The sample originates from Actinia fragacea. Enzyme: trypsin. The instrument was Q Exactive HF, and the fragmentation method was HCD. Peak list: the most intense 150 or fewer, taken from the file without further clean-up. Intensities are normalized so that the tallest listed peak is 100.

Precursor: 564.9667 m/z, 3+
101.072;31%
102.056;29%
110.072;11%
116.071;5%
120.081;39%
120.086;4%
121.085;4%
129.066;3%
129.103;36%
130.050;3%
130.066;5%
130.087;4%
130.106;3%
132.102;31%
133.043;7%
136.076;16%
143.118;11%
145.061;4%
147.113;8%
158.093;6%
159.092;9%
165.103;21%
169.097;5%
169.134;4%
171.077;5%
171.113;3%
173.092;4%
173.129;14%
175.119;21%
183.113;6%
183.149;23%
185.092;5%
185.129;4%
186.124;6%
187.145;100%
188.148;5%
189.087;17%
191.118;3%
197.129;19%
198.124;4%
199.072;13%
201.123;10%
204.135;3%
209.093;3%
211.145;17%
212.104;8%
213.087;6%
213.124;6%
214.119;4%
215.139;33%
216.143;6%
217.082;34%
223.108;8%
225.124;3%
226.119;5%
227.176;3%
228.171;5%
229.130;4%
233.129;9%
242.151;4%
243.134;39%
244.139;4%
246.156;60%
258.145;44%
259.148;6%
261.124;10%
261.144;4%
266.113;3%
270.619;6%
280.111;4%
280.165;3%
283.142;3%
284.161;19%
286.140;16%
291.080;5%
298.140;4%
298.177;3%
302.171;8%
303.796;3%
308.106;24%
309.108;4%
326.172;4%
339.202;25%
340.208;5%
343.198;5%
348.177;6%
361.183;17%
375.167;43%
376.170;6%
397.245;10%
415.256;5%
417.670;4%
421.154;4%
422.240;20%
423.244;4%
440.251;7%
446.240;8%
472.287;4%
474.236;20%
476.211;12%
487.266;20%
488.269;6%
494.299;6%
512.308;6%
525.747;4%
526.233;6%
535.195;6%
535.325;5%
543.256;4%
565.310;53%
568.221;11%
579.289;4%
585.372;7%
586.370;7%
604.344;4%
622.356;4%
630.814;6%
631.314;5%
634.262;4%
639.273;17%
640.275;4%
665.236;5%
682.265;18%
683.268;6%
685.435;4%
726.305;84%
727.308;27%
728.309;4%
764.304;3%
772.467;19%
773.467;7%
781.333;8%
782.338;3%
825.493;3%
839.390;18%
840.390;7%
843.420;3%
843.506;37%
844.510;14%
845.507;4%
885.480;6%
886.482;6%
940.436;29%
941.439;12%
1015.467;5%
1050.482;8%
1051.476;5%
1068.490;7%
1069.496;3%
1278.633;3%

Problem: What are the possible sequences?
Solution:
1. TLSIPLQTISYDDAR (prob. 99%)

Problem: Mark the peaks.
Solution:
* 175.119 = y1 +R
* 246.156 = y2 +A
* 361.183 = y3 +D
* 476.211 = y4 +D
* 639.273 = y5 +Y
* 726.305 = y6 +S
* 839.390 = y7 +I
* 940.436 = y8 +T
* 1068.490 = y9 +Q
* 1278.633 = y11 +PL
* 215.139 = b2 +TL
* 302.171 = b3 +S
* 415.256 = b4 +I
* 512.308 = b5 +P
* 158.093 = y1-NH3
* 229.130 = y2-NH3
* 1050.482 = y9-H2O
* 525.747 = y9-H2O^2
* 526.233 = y9-NH3^2
* 630.814 = y11-H2O^2
* 197.129 = b2-H2O
* 284.161 = b3-H2O
* 397.245 = b4-H2O
* 494.299 = b5-H2O
* 187.145 = a2
* 280.165 = internal SIP-H2O
* 298.177 = internal SIP
* 339.202 = internal PLQ
* 343.198 = internal LQT
* 440.251 = internal PLQT
* 101.072 = Q immonium
* 136.076 = Y immonium
* 188.148 = a2 M+1
* 216.143 = b2 M+1
* 340.208 = internal PLQ M+1
* 631.314 = y11-H2O^2 M+1
* 640.275 = y5 M+1
* 727.308 = y6 M+1
* 728.309 = y6 M+2
* 840.390 = y7 M+1
* 941.439 = y8 M+1
* 1069.496 = y9 M+1

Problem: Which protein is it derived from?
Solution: Aminopeptidase NAALADL1-like (LOC116297040, A0A6P8HXE0, Actinia tenebrosa), residues 262 to 276.